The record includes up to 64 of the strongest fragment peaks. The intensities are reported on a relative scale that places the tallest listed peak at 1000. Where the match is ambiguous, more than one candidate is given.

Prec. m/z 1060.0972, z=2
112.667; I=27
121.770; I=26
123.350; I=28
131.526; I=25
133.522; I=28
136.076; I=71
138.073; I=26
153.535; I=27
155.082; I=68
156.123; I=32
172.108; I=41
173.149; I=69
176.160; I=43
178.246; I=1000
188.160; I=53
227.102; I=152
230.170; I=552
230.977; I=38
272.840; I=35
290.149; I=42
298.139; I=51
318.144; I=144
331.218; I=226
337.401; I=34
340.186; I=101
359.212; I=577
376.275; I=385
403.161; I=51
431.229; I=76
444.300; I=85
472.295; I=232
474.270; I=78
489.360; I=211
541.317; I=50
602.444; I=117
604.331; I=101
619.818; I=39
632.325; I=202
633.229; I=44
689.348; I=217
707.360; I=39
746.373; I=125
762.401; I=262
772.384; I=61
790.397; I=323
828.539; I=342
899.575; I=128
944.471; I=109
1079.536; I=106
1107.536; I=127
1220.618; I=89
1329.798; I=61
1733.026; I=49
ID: (tmt)-ELC(cam)GTPGYLAPEILK(tmt) (prob. 0.99)
Modifications: a TMT 6/10/11-plex tag on the N-terminus, carbamidomethylation on C3 and a TMT 6/10/11-plex tag on K15
Molecular formula: C91[13C]8H161N19[15N]2O27S
Share of listed intensity explained: 72%
Bonds covered: 12 of 14
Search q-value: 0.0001
Protein match: Phosphorylase b kinase gamma catalytic chain, liver/testis isoform (PHKG2, P15735)
Location: 186-200
Order not fixed by the main ion series: P6-G7, P11-E12
Ions assigned:
* 376.275 = y_1
* 489.360 = y_2
* 602.444 = y_3
* 828.539 = y_5
* 899.575 = y_6
* 1329.798 = y_10
* 359.212 = b_1
* 472.295 = b_2
* 632.325 = b_3
* 689.348 = b_4
* 790.397 = b_5
* 944.471 = b_7
* 1107.536 = b_8
* 1220.618 = b_9
* 772.384 = b_5-H2O
* 331.218 = a_1
* 444.300 = a_2
* 604.331 = a_3
* 762.401 = a_5
* 1079.536 = a_8
* 155.082 = PG internal
* 227.102 = PE internal
* 298.139 = APE internal
* 318.144 = PGY internal
* 340.186 = PEI internal
* 431.229 = PGYL internal
* 136.076 = immonium Y
* 230.170 = whole tag

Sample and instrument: The sample material stems from Homo sapiens. Sample details: material: secretome (cell culture supernatant). enzyme=trypsin. The instrument was Q Exactive.